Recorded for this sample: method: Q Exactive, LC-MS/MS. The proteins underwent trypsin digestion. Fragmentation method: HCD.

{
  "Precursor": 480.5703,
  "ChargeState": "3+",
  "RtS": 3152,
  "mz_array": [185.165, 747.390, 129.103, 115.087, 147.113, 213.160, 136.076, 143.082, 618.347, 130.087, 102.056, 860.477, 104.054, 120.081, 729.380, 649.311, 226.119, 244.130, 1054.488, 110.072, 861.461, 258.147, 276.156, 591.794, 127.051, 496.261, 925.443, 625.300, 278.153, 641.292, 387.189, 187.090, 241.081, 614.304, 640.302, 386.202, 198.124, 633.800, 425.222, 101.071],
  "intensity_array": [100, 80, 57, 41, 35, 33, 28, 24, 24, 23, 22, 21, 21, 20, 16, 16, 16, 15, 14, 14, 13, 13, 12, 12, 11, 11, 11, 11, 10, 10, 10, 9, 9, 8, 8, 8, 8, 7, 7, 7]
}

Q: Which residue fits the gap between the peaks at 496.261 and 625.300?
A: Gap of 129.039 observed, consistent with residue mass 129.043 for glutamate (E).

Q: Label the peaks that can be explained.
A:
101.071 Q immonium
102.056 E immonium
104.054 M immonium
115.087 a2
120.081 F immonium
129.103 y1-H2O
130.087 y1-NH3
143.082 b2
147.113 y1
241.081 b3-NH3
278.153 y2
386.202 b4
425.222 y3
496.261 y4
591.794 y10^2
625.300 y5
640.302 y11-H2O^2
649.311 y11^2
925.443 y8
1054.488 y9

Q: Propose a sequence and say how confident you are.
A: AAN[Deamidated]KEATQEAFMK
Chance of being right: 99%
Competing matches: n/a

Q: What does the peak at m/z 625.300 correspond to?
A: m/z 625.300 = y5; the last 5 residues (EAFMK), charge 1+.

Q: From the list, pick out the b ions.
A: b2 and b4.

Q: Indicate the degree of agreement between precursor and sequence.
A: The theoretical value, m/z 480.5660, yields a relative error of +8.9 ppm.

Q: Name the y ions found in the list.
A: y1, y2, y3, y4, y5, y8, y9, y10 and y11.